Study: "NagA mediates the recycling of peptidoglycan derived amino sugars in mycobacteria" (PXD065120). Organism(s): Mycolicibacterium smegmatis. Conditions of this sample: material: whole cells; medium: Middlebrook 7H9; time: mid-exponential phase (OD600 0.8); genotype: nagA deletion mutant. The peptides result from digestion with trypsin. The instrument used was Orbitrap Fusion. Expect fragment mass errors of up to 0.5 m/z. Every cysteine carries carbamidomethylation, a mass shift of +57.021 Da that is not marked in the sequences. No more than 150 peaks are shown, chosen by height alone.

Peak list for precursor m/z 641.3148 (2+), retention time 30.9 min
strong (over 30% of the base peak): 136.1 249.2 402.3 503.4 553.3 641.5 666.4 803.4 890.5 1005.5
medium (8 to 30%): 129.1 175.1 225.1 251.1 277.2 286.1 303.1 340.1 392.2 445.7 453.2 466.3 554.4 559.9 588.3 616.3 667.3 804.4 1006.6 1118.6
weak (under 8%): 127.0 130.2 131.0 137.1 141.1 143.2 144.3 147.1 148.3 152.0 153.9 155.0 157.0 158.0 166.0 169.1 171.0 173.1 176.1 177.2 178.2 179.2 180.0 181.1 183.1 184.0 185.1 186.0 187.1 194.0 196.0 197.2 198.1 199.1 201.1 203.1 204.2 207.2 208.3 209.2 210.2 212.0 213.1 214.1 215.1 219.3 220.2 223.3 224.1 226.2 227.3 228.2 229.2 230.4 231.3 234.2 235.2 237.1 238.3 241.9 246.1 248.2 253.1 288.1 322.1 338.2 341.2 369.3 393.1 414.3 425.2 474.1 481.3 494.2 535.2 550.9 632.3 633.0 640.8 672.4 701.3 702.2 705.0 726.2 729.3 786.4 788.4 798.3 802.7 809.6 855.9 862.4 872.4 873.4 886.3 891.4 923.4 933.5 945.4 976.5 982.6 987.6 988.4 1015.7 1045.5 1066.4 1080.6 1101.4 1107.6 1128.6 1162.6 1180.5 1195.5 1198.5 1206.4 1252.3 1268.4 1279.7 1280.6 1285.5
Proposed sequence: YLDSHLSYQR
Probability: 0.99
Mods: none
Elemental formula: C57H84N16O18
Calculated mass: 1280.6149 Da
Mass error: +0.1 ppm
Intensity explained: 61%
Cleavages seen: 9 of 9
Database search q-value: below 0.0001
Species: Mycolicibacterium smegmatis
Residues the ladder does not order: none
Annotated peaks:
  157.0 y1-H2O
  158.0 y1-NH3
  175.1 y1
  249.2 a2
  277.2 b2
  286.1 y2-NH3
  303.1 y2
  392.2 b3
  393.1 b3 13C
  402.3 y6^2
  445.7 y7^2
  466.3 y3
  503.4 y8^2
  535.2 y4-H2O
  553.3 y4
  554.4 y4 13C
  559.9 y9^2
  588.3 a5
  616.3 b5
  632.3 prec-H2O^2
  666.4 y5
  667.3 y5 13C
  729.3 b6
  786.4 y6-NH3
  798.3 b7-H2O
  803.4 y6
  804.4 y6 13C
  872.4 y7-H2O
  873.4 y7-NH3
  890.5 y7
  891.4 y7 13C
  1005.5 y8
  1006.6 y8 13C
  1107.6 b9
  1118.6 y9